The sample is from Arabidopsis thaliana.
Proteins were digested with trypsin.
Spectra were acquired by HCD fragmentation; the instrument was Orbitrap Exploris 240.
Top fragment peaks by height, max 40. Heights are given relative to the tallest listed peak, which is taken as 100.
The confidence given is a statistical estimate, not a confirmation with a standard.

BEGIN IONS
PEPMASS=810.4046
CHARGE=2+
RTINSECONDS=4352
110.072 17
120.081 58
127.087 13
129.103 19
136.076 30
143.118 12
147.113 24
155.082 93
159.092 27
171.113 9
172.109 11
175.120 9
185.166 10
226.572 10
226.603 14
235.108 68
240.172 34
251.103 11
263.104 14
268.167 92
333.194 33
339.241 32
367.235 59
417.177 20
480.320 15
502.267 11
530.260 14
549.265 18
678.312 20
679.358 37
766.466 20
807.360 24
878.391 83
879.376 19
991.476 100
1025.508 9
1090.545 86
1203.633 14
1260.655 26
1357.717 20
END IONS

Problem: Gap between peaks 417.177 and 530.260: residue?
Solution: A gap of 113.083 fits leucine or isoleucine (L/I), residue mass 113.084.

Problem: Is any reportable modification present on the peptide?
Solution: None.

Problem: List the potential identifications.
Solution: DFPGIVIAEESEWK
How sure: 99%
Also possible: none

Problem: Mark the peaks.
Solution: 120.081 (imm. F), 127.087 (int(PG-CO)), 129.103 (y1-H2O), 143.118 (int(GI-CO)), 147.113 (y1), 155.082 (int(PG)), 159.092 (imm. W), 171.113 (int(GI)), 235.108 (a2), 263.104 (b2), 268.167 (int(PGI)), 333.194 (y2), 367.235 (int(PGIV)), 417.177 (b4), 480.320 (int(PGIVI)), 502.267 (a5), 530.260 (b5), 549.265 (y4), 678.312 (y5), 679.358 (y12^2), 807.360 (y6), 878.391 (y7), 991.476 (y8), 1090.545 (y9), 1203.633 (y10), 1260.655 (y11), 1357.717 (y12)

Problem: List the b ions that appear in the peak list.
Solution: b2, b4 and b5.

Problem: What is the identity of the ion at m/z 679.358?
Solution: m/z 679.358: y12^2, the last 12 residues (PGIVIAEESEWK), charge 2+.